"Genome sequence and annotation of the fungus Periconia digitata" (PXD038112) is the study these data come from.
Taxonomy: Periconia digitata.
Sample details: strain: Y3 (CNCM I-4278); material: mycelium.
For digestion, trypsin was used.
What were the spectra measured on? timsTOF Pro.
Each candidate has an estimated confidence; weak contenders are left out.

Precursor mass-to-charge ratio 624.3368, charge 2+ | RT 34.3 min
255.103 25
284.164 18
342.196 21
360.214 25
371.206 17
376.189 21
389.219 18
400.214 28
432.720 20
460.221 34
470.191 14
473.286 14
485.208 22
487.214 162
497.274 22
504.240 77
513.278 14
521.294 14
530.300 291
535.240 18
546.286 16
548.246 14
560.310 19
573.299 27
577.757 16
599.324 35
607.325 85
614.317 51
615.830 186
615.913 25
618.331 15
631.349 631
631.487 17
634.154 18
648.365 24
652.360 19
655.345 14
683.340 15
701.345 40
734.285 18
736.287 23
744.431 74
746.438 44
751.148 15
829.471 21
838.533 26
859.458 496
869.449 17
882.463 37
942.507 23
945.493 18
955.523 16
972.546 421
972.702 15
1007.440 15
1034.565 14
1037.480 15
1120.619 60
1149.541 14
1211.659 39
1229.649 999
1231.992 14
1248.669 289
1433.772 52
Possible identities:
  QFLDLTGLANR | 0.99
Molecular formula: C55H90N16O17; Monoisotopic mass: 1246.6670 Da; Precursor error: -6.4 ppm; Intensity explained: 53%; Bond coverage: 7 of 10; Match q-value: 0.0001; Protein's organism: Periconia digitata; Precursor neutral mass: 1246.659 Da; Residues whose order the peaks leave open: L8-R11
Marked peaks:
y6	631.349
y8	859.458
y9	972.546
y5	530.300
precursor-17(2+)	615.830
b4-17	487.214
b4	504.240
y7	744.431
y6-17	614.317
b6-17	701.345
b5-18	599.324
b9-17	942.507
y10(2+)	560.310
b3	389.219
b3-18	371.206
y9-17	955.523
y4	473.286
y5-17	513.278